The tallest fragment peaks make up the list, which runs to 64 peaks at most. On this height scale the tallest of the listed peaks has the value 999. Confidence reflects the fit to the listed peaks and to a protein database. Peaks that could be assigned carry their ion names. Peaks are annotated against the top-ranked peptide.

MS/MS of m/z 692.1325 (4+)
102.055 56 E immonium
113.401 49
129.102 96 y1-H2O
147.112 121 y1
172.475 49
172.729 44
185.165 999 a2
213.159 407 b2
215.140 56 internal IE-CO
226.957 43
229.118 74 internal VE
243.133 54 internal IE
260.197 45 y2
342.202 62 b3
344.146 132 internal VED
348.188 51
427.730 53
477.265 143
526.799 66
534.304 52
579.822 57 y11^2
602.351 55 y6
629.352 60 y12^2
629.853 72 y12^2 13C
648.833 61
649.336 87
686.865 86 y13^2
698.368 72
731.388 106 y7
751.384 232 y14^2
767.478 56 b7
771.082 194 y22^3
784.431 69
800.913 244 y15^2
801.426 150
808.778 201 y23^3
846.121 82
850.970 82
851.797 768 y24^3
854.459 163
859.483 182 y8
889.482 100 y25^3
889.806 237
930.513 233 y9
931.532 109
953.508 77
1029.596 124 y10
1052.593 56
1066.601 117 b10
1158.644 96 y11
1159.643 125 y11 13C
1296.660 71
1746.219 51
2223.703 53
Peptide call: VIELGRVPMAVVEDVEVAKEAAEAIK
Assignment confidence: 0.99
Runners-up: none
Molecular formula: C122H209N31O39S
Calculated mass: 2764.5045 Da
Precursor error: -1.3 ppm
Backbone bonds with an ion: 18 of 25
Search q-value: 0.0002

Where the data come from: Species sampled: Eubacterium maltosivorans. Conditions of this sample: material: cells; medium: basal medium with 2.5 g/L peptone and 2.5 g/L yeast extract; time: late exponential phase. Digestion enzyme: trypsin. Instrument = Orbitrap Exploris 480; fragmentation = HCD.